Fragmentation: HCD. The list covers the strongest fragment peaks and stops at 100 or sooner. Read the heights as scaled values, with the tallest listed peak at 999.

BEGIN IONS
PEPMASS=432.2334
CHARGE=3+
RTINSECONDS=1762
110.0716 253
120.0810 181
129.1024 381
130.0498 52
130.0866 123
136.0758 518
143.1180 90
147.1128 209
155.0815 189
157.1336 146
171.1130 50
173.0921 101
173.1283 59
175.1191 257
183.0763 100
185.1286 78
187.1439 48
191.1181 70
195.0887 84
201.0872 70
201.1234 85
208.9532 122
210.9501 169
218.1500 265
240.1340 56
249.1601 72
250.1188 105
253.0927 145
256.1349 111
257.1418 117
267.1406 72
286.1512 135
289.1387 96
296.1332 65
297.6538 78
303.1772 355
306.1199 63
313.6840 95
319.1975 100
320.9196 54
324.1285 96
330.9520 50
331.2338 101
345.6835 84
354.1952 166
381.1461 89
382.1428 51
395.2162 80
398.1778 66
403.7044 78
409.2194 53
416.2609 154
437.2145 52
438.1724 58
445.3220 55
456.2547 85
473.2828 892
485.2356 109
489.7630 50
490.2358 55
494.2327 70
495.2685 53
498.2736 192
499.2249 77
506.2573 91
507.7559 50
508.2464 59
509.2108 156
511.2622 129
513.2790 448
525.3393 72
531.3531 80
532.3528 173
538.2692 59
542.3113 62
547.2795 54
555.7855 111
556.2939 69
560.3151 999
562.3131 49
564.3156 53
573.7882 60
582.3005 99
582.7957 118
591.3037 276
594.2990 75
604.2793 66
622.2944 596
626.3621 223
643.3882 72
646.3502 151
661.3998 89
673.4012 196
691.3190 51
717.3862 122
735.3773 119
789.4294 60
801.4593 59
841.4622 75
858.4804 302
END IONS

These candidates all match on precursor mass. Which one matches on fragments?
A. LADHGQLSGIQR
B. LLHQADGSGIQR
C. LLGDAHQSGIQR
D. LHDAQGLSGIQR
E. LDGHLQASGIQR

A, sequence LADHGQLSGIQR.

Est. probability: 99%
Peak labels: {"175.1191": "y1", "303.1772": "y2", "416.2609": "y3", "473.2828": "y4", "560.3151": "y5", "673.4012": "y6", "801.4593": "y7", "858.4804": "y8", "498.2736": "y9(2+)", "555.7855": "y10(2+)", "591.3037": "y11(2+)", "185.1286": "b2", "437.2145": "b4", "494.2327": "b5", "622.2944": "b6", "735.3773": "b7", "286.1512": "y2-17", "456.2547": "y4-17", "489.7630": "y9-17(2+)", "582.3005": "y11-18(2+)", "582.7957": "y11-17(2+)", "604.2793": "b6-18", "157.1336": "a2", "409.2194": "a4", "594.2990": "a6", "143.1180": "int(GI-28)", "171.1130": "int(GI)", "173.1283": "int(LS-28)", "195.0887": "int(HG)", "201.1234": "int(LS)", "253.0927": "int(DH)", "324.1285": "int(ADH)", "438.1724": "int(DHGQ)", "110.0716": "H immonium"}